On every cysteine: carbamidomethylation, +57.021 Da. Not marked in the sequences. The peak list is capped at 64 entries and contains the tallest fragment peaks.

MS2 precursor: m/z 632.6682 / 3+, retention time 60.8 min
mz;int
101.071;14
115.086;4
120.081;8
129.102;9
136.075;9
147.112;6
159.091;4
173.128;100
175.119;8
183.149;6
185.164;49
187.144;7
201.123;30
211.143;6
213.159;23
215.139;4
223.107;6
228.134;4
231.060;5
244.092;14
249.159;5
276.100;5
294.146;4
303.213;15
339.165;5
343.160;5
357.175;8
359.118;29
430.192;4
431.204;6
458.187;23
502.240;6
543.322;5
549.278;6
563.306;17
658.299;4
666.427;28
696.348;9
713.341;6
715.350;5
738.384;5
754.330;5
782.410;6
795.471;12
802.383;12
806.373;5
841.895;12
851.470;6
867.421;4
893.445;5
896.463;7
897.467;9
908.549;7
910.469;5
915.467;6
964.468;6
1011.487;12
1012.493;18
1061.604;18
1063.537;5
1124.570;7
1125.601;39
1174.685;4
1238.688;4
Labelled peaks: y1 +K at 147.11 | y2 +M[Oxidation] at 294.15 | y3 +H at 431.20 | y4 +A at 502.24 | y6 +NV at 715.35 | y7 +S at 802.38 | y8 +I at 915.47 | y10 +PL at 1125.60 | y10++ at 563.31 | y11 +L at 1238.69 | b2 +TV at 201.12 | b6 at 658.30 | y1-H2O at 129.10 | y7-CH4SO at 738.38 | y8-CH4SO at 851.47 | y10-CH4SO at 1061.60 | y11-CH4SO at 1174.69 | y14-NH3++ at 782.41 | a2 at 173.13 | DQV internal at 343.16 | DDQ internal at 359.12 | VDDQ internal at 458.19 | imm. Q at 101.07
Top hit: TVDDQVLPLISNVAHM[Oxidation]K
Conf.: confident
Elemental formula: C82H138N22O27S
Calculated mass: 1894.9822 Da
Intensity explained: 49%
Backbone bonds with an ion: 10 of 16
Order not fixed by the main ion series: T1-V2, D3-V6, P8-L9, N12-V13
Another precursor seems to contribute: LVAADGNEIDSLFMDKR, 3+, precursor 631.98. Ions: y1 at 175.12 | b2 at 213.16 | y2 at 303.21 | y4 at 549.28 | y5 at 696.35 | y7 at 896.46 | y8 at 1011.49 | y9 at 1124.57

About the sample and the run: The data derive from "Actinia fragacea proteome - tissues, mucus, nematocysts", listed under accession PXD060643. The material is from Actinia fragacea. Conditions of this sample: material: nematocysts; extract: SDT buffer protein extract, trypsin digest. The protease here was trypsin. The instrument in this experiment was Q Exactive HF.